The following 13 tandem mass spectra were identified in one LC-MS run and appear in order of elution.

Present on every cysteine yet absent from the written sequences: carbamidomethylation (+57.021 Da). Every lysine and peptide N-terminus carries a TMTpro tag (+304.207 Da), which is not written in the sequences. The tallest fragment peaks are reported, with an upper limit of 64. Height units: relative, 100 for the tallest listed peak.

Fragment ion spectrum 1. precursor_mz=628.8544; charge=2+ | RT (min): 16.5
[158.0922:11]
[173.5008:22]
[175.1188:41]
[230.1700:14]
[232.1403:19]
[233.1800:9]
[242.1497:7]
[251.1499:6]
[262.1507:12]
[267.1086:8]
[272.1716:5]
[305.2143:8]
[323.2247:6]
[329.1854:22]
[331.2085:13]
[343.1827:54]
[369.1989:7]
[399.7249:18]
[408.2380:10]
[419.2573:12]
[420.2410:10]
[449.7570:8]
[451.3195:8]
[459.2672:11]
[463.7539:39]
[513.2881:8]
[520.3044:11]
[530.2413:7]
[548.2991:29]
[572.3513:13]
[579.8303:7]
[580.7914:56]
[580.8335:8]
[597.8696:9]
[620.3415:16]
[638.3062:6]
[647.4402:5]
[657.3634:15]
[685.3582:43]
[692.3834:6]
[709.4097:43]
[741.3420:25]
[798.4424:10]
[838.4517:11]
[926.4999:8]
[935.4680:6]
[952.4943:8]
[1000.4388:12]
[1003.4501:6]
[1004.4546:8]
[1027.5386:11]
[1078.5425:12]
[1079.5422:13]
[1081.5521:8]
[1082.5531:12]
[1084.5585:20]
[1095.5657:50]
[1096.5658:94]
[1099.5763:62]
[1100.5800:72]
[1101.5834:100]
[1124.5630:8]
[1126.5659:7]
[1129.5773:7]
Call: NEHIQVGR
Confidence: almost certain, 99%
Share of listed intensity explained: 31%; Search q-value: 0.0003
Assigned peaks: 158.0922 [y1-NH3+] | 175.1188 [y1+] | 232.1403 [y2+] | 305.2143 [tag ion] | 331.2085 [y3+] | 399.7249 [b4++] | 419.2573 [b1+] | 459.2672 [y4+] | 463.7539 [b5++] | 513.2881 [b6++] | 520.3044 [a2+] | 548.2991 [b2+] | 572.3513 [y5+] | 620.3415 [precursor-NH3++] | 657.3634 [a3+] | 685.3582 [b3+] | 692.3834 [y6-NH3+] | 709.4097 [y6+] | 798.4424 [b4+] | 838.4517 [y7+] | 926.4999 [b5+]

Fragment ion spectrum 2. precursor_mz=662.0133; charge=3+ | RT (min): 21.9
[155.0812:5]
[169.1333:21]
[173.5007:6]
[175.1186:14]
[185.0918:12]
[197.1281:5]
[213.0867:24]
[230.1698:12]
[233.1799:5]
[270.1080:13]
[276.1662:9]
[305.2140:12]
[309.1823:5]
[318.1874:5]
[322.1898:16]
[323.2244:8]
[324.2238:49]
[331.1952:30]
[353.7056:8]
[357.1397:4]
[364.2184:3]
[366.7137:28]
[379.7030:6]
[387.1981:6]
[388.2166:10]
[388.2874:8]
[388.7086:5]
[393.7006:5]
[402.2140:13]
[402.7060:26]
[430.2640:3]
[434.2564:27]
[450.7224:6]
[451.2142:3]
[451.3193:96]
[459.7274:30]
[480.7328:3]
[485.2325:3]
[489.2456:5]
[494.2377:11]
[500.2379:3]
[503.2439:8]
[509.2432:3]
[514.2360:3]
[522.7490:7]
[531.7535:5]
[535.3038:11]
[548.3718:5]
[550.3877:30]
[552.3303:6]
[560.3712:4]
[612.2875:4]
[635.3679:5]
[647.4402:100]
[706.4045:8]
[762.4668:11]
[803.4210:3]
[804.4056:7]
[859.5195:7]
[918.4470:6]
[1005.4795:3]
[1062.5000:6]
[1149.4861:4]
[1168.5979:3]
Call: ETM(ox)ANNSGPDPVK
Confidence: almost certain, 99%
Share of listed intensity explained: 53%; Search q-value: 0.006
Assigned peaks: 155.0812 [int(GP)] | 169.1333 [int(PV-CO)] | 185.0918 [int(PD-CO)] | 197.1281 [int(PV)] | 213.0867 [int(PD)] | 270.1080 [int(GPD)] | 305.2140 [tag ion] | 324.2238 [y3++] | 357.1397 [int(SGPD)] | 430.2640 [y5++] | 434.2564 [b1+] | 451.3193 [y1+] | 535.3038 [b2+] | 550.3877 [y2+] | 647.4402 [y3+] | 762.4668 [y4+] | 803.4210 [b5-CH4SO+] | 859.5195 [y5+]

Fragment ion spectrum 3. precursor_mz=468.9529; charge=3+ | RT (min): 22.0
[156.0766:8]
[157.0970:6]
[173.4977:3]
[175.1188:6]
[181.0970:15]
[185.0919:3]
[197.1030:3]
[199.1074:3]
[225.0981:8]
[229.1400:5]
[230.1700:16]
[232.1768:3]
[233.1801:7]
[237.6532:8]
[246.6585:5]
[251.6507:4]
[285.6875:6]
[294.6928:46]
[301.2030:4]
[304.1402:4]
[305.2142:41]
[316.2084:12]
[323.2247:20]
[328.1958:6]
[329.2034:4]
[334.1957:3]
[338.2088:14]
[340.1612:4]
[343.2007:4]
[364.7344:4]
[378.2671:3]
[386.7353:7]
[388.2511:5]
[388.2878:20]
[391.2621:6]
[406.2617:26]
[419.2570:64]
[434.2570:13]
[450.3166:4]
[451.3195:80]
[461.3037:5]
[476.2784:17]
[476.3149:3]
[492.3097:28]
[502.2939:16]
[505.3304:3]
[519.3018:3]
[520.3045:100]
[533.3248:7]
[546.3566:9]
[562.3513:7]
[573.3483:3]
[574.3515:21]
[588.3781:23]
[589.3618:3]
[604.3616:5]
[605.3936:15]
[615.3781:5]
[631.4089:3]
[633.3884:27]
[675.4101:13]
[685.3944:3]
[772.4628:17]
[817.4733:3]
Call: NTLPSHK
Confidence: almost certain, 98%
Share of listed intensity explained: 63%; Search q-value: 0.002
Assigned peaks: 157.0970 [int(PS-CO)] | 185.0919 [int(PS)] | 197.1030 [int(SH-CO)] | 225.0981 [int(SH)] | 294.6928 [y2++] | 305.2142 [tag ion] | 329.2034 [y3-H2O++] | 338.2088 [y3++] | 386.7353 [y4++] | 391.2621 [a1+] | 419.2570 [b1+] | 451.3195 [y1+] | 492.3097 [a2+] | 502.2939 [b2-H2O+] | 520.3045 [b2+] | 588.3781 [y2+] | 605.3936 [a3+] | 615.3781 [b3-H2O+] | 633.3884 [b3+] | 675.4101 [y3+] | 772.4628 [y4+] | 817.4733 [b5+]

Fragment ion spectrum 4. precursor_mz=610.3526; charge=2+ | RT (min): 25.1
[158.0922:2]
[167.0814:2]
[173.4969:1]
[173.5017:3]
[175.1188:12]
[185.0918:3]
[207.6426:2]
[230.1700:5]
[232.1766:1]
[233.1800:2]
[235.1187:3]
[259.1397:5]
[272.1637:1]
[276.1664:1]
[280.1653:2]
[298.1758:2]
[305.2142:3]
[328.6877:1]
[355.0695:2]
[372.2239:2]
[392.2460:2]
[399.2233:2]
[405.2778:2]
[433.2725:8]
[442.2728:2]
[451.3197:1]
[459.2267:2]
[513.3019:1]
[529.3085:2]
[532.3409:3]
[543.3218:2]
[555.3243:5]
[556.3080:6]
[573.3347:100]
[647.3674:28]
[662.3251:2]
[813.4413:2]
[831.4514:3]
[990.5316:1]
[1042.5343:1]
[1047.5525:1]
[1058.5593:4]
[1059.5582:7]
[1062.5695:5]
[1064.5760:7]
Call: QVDPSITR
Confidence: almost certain, 99%
Share of listed intensity explained: 76%; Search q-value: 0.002
Assigned peaks: 158.0922 [y1-NH3+] | 167.0814 [int(PS-H2O)] | 175.1188 [y1+] | 185.0918 [int(PS)] | 259.1397 [y2-NH3+] | 276.1664 [y2+] | 280.1653 [int(PSI-H2O)] | 298.1758 [int(PSI)] | 305.2142 [tag ion] | 372.2239 [y3-NH3+] | 399.2233 [int(PSIT)] | 405.2778 [a1+] | 433.2725 [b1+] | 532.3409 [b2+] | 555.3243 [y5-H2O+] | 556.3080 [y5-NH3+] | 573.3347 [y5+] | 647.3674 [b3+] | 813.4413 [b5-H2O+] | 831.4514 [b5+]

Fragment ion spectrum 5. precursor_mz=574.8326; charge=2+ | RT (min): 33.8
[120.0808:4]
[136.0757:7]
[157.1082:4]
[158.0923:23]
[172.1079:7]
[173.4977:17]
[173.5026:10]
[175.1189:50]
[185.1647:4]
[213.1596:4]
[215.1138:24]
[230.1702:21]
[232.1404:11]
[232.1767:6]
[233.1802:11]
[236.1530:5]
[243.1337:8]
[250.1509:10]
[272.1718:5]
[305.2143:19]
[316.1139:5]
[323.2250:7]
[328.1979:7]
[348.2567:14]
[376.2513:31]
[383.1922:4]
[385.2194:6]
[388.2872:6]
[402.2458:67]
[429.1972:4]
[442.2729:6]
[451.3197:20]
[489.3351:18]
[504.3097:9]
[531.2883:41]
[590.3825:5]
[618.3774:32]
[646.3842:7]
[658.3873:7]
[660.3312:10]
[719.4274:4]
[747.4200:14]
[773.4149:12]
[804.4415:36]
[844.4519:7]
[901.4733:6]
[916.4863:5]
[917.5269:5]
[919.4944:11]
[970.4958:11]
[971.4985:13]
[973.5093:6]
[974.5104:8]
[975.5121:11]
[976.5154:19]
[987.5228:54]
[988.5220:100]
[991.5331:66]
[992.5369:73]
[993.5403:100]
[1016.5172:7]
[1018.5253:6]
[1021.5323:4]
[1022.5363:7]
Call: ALEEGLGR
Confidence: almost certain, 99%
Share of listed intensity explained: 39%; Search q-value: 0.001
Assigned peaks: 157.1082 [y1-H2O+] | 158.0923 [y1-NH3+] | 175.1189 [y1+] | 215.1138 [y2-NH3+] | 232.1404 [y2+] | 305.2143 [tag ion] | 316.1139 [int(EEG)] | 328.1979 [y3-NH3+] | 348.2567 [a1+] | 376.2513 [b1+] | 385.2194 [y4-NH3+] | 402.2458 [y4+] | 429.1972 [int(LEEG)] | 489.3351 [b2+] | 531.2883 [y5+] | 590.3825 [a3+] | 618.3774 [b3+] | 660.3312 [y6+] | 719.4274 [a4+] | 747.4200 [b4+] | 773.4149 [y7+] | 804.4415 [b5+] | 917.5269 [b6+]

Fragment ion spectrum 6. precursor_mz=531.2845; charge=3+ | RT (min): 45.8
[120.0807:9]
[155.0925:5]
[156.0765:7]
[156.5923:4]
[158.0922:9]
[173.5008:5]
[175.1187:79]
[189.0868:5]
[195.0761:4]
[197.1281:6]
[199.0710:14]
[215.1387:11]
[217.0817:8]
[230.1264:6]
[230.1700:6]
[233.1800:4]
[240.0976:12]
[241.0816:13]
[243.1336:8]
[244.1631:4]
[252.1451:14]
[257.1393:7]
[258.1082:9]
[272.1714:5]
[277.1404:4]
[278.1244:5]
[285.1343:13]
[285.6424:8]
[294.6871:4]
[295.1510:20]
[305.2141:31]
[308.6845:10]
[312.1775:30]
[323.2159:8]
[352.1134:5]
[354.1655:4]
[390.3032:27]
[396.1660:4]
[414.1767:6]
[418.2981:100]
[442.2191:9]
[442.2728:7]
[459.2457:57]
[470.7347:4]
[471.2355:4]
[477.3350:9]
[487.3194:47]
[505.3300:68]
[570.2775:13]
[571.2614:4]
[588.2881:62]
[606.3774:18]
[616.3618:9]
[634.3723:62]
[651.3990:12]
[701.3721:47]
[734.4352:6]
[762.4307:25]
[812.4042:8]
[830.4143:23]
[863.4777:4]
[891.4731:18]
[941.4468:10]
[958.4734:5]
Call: LSEQELEFHR
Confidence: almost certain, 99%
Share of listed intensity explained: 88%; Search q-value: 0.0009
Assigned peaks: 120.0807 [Imm-F] | 156.5923 [y2++] | 158.0922 [y1-NH3+] | 175.1187 [y1+] | 189.0868 [int(SE-CO)] | 199.0710 [int(SE-H2O)] | 215.1387 [int(EL-CO)] | 217.0817 [int(SE)] | 230.1264 [y3++] | 240.0976 [int(EQ-H2O)] | 243.1336 [int(EL)] | 257.1393 [int(FH-CO)] | 258.1082 [int(EQ)] | 285.1343 [int(FH)] | 285.6424 [y4-H2O++] | 295.1510 [y2-NH3+] | 305.2141 [tag ion] | 312.1775 [y2+] | 390.3032 [a1+] | 396.1660 [int(EFH-H2O)] | 414.1767 [int(EFH)] | 418.2981 [b1+] | 442.2191 [y3-NH3+] | 459.2457 [y3+] | 470.7347 [y7-H2O++] | 471.2355 [y7-H2O++ iso1] | 477.3350 [a2+] | 487.3194 [b2-H2O+] | 505.3300 [b2+] | 570.2775 [y4-H2O+] | 571.2614 [y4-NH3+] | 588.2881 [y4+] | 606.3774 [a3+] | 616.3618 [b3-H2O+] | 634.3723 [b3+] | 701.3721 [y5+] | 734.4352 [a4+] | 762.4307 [b4+] | 812.4042 [y6-H2O+] | 830.4143 [y6+] | 863.4777 [a5+] | 891.4731 [b5+] | 941.4468 [y7-NH3+] | 958.4734 [y7+]

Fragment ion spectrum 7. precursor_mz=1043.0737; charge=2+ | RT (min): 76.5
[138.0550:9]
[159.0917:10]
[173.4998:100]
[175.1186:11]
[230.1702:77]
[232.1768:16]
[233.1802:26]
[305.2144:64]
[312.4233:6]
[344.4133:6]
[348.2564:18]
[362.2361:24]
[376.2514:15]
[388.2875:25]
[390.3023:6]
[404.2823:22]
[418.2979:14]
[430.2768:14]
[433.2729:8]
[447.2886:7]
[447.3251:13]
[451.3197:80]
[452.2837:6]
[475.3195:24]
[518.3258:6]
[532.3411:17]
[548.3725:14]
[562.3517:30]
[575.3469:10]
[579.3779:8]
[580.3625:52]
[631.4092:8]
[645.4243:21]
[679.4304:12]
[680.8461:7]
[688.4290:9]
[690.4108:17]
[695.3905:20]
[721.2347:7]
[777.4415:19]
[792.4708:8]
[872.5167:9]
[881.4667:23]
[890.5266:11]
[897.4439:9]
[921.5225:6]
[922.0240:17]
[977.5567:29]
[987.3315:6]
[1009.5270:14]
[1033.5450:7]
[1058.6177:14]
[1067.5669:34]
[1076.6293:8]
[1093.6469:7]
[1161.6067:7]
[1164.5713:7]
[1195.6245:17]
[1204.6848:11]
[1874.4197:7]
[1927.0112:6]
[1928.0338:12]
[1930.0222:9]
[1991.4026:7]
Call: GLSQSLSVQWDEK
Confidence: almost certain, 99%
Share of listed intensity explained: 43%; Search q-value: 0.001
Assigned peaks: 159.0917 [Imm-W] | 305.2144 [tag ion] | 362.2361 [b1+] | 447.3251 [a2+] | 451.3197 [y1+] | 475.3195 [b2+] | 562.3517 [b3+] | 580.3625 [y2+] | 690.4108 [b4+] | 695.3905 [y3+] | 777.4415 [b5+] | 872.5167 [b6-H2O+] | 881.4667 [y4+] | 890.5266 [b6+] | 977.5567 [b7+] | 1009.5270 [y5+] | 1058.6177 [b8-H2O+] | 1076.6293 [b8+] | 1195.6245 [y7+] | 1204.6848 [b9+]

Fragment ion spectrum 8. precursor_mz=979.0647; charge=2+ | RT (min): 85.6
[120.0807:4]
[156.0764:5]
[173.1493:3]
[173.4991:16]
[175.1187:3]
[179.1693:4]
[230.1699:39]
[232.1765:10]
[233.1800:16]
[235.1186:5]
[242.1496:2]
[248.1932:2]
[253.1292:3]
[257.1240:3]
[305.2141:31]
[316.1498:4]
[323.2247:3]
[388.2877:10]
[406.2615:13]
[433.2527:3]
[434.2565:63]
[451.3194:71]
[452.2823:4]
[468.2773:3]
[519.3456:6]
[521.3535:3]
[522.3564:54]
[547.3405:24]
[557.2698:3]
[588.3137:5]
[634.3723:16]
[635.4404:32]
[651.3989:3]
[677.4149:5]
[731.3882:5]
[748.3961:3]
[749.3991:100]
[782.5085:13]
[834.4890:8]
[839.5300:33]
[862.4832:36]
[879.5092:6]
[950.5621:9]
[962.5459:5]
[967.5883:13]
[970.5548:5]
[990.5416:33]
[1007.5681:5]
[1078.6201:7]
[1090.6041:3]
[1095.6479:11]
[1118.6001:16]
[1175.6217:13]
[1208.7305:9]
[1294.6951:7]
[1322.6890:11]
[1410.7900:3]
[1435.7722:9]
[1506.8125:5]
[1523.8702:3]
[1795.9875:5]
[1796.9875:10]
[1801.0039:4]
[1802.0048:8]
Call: ELSDIQQGFLAK
Confidence: almost certain, 99%
Share of listed intensity explained: 78%; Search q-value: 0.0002
Assigned peaks: 120.0807 [Imm-F] | 242.1496 [int(IQ)] | 257.1240 [int(QQ)] | 305.2141 [tag ion] | 316.1498 [int(LSD)] | 406.2615 [a1+] | 434.2565 [b1+] | 451.3194 [y1+] | 519.3456 [a2+] | 522.3564 [y2+] | 547.3405 [b2+] | 634.3723 [b3+] | 635.4404 [y3+] | 731.3882 [b4-H2O+] | 749.3991 [b4+] | 782.5085 [y4+] | 834.4890 [a5+] | 839.5300 [y5+] | 862.4832 [b5+] | 950.5621 [y6-NH3+] | 962.5459 [a6+] | 967.5883 [y6+] | 970.5548 [precursor-NH3++] | 990.5416 [b6+] | 1078.6201 [y7-NH3+] | 1090.6041 [a7+] | 1095.6479 [y7+] | 1118.6001 [b7+] | 1175.6217 [b8+] | 1208.7305 [y8+] | 1294.6951 [a9+] | 1322.6890 [b9+] | 1410.7900 [y10+] | 1435.7722 [b10+] | 1506.8125 [b11+] | 1523.8702 [y11+]

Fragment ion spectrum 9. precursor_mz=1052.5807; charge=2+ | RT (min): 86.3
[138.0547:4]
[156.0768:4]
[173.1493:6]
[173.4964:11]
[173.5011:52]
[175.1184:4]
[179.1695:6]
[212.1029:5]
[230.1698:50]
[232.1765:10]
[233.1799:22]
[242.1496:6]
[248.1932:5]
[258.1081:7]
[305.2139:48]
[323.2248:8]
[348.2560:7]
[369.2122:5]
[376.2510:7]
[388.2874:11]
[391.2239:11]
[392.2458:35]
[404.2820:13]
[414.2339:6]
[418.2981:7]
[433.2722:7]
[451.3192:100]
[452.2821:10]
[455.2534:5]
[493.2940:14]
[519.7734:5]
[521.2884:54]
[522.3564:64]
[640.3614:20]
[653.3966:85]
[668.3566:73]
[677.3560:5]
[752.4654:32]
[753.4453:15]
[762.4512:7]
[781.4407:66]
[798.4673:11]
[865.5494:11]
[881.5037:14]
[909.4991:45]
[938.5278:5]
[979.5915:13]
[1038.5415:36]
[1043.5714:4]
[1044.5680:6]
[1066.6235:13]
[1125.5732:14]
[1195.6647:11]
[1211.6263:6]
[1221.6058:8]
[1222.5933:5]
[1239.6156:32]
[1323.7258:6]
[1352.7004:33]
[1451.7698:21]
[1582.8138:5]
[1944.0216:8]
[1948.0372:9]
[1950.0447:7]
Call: SEFLQESNLVMAK
Confidence: almost certain, 99%
Share of listed intensity explained: 73%; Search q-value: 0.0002
Assigned peaks: 242.1496 [int(LQ)] | 258.1081 [int(QE)] | 305.2139 [tag ion] | 392.2458 [b1+] | 414.2339 [int(SNLV)] | 451.3192 [y1+] | 493.2940 [a2+] | 521.2884 [b2+] | 522.3564 [y2+] | 640.3614 [a3+] | 653.3966 [y3+] | 668.3566 [b3+] | 752.4654 [y4+] | 753.4453 [a4+] | 781.4407 [b4+] | 865.5494 [y5+] | 881.5037 [a5+] | 909.4991 [b5+] | 979.5915 [y6+] | 1038.5415 [b6+] | 1043.5714 [precursor-H2O++] | 1066.6235 [y7+] | 1125.5732 [b7+] | 1195.6647 [y8+] | 1211.6263 [a8+] | 1221.6058 [b8-H2O+] | 1222.5933 [b8-NH3+] | 1239.6156 [b8+] | 1323.7258 [y9+] | 1352.7004 [b9+] | 1451.7698 [b10+] | 1582.8138 [b11+]

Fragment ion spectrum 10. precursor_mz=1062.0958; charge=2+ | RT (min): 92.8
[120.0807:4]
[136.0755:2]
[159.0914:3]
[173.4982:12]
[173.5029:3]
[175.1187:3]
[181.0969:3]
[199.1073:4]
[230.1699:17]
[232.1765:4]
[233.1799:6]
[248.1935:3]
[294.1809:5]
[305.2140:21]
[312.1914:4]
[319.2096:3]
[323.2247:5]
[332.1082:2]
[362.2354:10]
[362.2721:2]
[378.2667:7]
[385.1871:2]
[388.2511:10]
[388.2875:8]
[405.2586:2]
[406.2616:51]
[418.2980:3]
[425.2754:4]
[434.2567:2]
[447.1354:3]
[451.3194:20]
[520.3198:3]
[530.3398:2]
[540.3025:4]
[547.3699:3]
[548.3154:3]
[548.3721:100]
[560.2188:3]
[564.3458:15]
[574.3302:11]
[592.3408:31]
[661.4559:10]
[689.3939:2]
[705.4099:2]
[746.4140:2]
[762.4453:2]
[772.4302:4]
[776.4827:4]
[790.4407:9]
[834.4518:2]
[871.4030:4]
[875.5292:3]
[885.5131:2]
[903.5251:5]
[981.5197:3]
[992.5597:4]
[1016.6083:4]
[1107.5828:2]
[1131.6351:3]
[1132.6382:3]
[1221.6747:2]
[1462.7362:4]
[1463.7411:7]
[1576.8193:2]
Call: TWPTILDTDDIPK
Confidence: almost certain, 99%
Share of listed intensity explained: 74%; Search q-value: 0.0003
Assigned peaks: 159.0914 [Imm-W] | 181.0969 [int(PT-H2O)] | 199.1073 [int(PT)] | 294.1809 [int(PTI-H2O)] | 305.2140 [tag ion] | 312.1914 [int(PTI)] | 332.1082 [int(DTD)] | 378.2667 [a1+] | 385.1871 [int(WPT)] | 406.2616 [b1+] | 425.2754 [int(PTIL)] | 447.1354 [int(DTDD)] | 451.3194 [y1+] | 540.3025 [int(PTILD)] | 548.3721 [y2+] | 564.3458 [a2+] | 574.3302 [b2-H2O+] | 592.3408 [b2+] | 661.4559 [y3+] | 689.3939 [b3+] | 762.4453 [a4+] | 772.4302 [b4-H2O+] | 776.4827 [y4+] | 790.4407 [b4+] | 875.5292 [a5+] | 885.5131 [b5-H2O+] | 903.5251 [b5+] | 992.5597 [y6+] | 1016.6083 [b6+] | 1107.5828 [y7+] | 1131.6351 [b7+] | 1132.6382 [b7+ iso1] | 1462.7362 [b10+] | 1463.7411 [b10+ iso1]

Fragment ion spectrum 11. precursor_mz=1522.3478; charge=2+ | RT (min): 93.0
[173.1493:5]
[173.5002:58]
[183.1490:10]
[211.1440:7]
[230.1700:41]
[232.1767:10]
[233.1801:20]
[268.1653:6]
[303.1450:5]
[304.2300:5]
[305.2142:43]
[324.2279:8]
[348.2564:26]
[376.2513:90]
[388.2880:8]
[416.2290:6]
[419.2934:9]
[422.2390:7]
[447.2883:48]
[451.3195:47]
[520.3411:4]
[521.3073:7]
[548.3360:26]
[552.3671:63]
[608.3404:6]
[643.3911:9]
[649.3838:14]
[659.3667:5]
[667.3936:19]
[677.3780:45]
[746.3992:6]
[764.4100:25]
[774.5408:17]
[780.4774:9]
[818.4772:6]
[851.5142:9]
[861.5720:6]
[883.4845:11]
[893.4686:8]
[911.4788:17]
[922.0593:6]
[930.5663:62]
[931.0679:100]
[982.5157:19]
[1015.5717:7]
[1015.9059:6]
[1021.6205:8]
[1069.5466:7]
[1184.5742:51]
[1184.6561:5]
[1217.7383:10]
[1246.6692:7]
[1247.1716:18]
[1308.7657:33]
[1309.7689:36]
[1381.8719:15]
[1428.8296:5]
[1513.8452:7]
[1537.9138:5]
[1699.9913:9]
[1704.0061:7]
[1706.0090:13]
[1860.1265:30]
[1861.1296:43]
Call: AATESFASDPILYRPVAVALDTK
Confidence: almost certain, 99%
Share of listed intensity explained: 73%; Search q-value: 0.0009
Assigned peaks: 183.1490 [int(PI-CO)] | 211.1440 [int(PI)] | 268.1653 [int(PVA)] | 305.2142 [tag ion] | 324.2279 [int(PIL)] | 348.2564 [a1+] | 376.2513 [b1+] | 419.2934 [a2+] | 447.2883 [b2+] | 451.3195 [y1+] | 520.3411 [a3+] | 548.3360 [b3+] | 552.3671 [y2+] | 643.3911 [int(PILYR)] | 649.3838 [y3-H2O+] | 659.3667 [b4-H2O+] | 667.3936 [y3+] | 677.3780 [b4+] | 746.3992 [b5-H2O+] | 764.4100 [b5+] | 780.4774 [y4+] | 851.5142 [y5+] | 883.4845 [a6+] | 893.4686 [b6-H2O+] | 911.4788 [b6+] | 922.0593 [y14-NH3++] | 930.5663 [y14++] | 931.0679 [y14++ iso1] | 982.5157 [b7+] | 1021.6205 [y7+] | 1069.5466 [b8+] | 1184.5742 [b9+] | 1217.7383 [y9+] | 1246.6692 [b21++] | 1247.1716 [b21++ iso1] | 1513.8452 [precursor-NH3++] | 1860.1265 [y14+] | 1861.1296 [y14+ iso1]

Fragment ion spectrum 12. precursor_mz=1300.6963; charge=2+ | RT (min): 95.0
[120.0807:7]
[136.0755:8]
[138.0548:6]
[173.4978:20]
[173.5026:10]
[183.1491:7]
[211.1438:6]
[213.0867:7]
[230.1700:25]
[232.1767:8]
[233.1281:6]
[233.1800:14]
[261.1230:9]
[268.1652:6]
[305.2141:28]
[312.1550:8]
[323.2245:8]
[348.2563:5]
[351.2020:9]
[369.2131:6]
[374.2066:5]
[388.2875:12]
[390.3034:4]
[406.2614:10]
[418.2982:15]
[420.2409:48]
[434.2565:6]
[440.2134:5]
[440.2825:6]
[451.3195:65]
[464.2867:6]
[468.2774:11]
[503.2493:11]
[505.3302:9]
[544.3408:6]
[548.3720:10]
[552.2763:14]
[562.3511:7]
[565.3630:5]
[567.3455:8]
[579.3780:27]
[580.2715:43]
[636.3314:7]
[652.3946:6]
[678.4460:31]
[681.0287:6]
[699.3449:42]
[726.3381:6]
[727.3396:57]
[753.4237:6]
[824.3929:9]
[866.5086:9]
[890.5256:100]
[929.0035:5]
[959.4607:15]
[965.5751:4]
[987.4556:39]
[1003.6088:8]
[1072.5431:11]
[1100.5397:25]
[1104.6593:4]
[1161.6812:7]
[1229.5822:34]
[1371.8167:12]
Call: DCFPYLEPLGTIPDVQK
Confidence: almost certain, 99%
Share of listed intensity explained: 73%; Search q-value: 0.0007
Assigned peaks: 120.0807 [Imm-F] | 136.0755 [Imm-Y] | 183.1491 [int(PL-CO)] | 211.1438 [int(PL)] | 213.0867 [int(PD)] | 233.1281 [int(PY-CO)] | 261.1230 [int(PY)] | 268.1652 [int(PLG)] | 305.2141 [tag ion] | 312.1550 [int(PDV)] | 369.2131 [int(PLGT)] | 374.2066 [int(PYL)] | 420.2409 [b1+] | 440.2134 [int(PDVQ)] | 451.3195 [y1+] | 503.2493 [int(PYLE)] | 552.2763 [a2+] | 562.3511 [y2-NH3+] | 579.3780 [y2+] | 580.2715 [b2+] | 678.4460 [y3+] | 699.3449 [a3+] | 727.3396 [b3+] | 824.3929 [b4+] | 890.5256 [y5+] | 959.4607 [a5+] | 987.4556 [b5+] | 1003.6088 [y6+] | 1072.5431 [a6+] | 1100.5397 [b6+] | 1104.6593 [y7+] | 1161.6812 [y8+] | 1229.5822 [b7+] | 1371.8167 [y10+]

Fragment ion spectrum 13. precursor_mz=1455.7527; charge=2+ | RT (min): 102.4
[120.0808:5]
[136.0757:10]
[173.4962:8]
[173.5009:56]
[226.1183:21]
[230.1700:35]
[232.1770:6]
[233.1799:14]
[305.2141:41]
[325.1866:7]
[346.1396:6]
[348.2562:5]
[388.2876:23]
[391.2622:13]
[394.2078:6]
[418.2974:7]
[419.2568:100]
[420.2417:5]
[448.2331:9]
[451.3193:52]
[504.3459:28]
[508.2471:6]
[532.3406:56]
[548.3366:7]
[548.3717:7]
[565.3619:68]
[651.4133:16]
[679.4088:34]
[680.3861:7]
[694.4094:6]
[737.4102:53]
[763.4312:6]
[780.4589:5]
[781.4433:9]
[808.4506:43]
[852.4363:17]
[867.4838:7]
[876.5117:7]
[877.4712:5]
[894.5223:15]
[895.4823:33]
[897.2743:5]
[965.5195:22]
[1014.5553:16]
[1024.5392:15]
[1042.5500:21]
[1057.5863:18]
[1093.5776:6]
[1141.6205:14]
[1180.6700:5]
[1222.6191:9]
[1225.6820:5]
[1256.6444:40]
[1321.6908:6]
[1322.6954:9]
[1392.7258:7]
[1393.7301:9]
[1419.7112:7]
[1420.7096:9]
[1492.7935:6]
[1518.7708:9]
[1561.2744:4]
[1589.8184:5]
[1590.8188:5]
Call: NIFESFVDYVAVEQLDGDNK
Confidence: almost certain, 99%
Share of listed intensity explained: 72%; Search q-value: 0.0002
Assigned peaks: 120.0808 [Imm-F] | 136.0757 [Imm-Y] | 305.2141 [tag ion] | 391.2622 [a1+] | 419.2568 [b1+] | 451.3193 [y1+] | 504.3459 [a2+] | 532.3406 [b2+] | 548.3366 [y2-NH3+] | 565.3619 [y2+] | 651.4133 [a3+] | 679.4088 [b3+] | 680.3861 [y3+] | 737.4102 [y4+] | 780.4589 [a4+] | 808.4506 [b4+] | 852.4363 [y5+] | 867.4838 [a5+] | 877.4712 [b5-H2O+] | 895.4823 [b5+] | 965.5195 [y6+] | 1014.5553 [a6+] | 1024.5392 [b6-H2O+] | 1042.5500 [b6+] | 1093.5776 [y7+] | 1141.6205 [b7+] | 1222.6191 [y8+] | 1256.6444 [b8+] | 1321.6908 [y9+] | 1322.6954 [y9+ iso1] | 1392.7258 [y10+] | 1393.7301 [y10+ iso1] | 1419.7112 [b9+] | 1420.7096 [b9+ iso1] | 1518.7708 [b10+] | 1589.8184 [b11+] | 1590.8188 [b11+ iso1]

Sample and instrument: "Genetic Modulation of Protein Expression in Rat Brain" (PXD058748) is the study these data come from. The sample was prepared from Rattus norvegicus. Sample details: material: whole brain. Proteolysis: trypsin. Tandem mass spectra were obtained on Orbitrap Fusion by means of HCD fragmentation.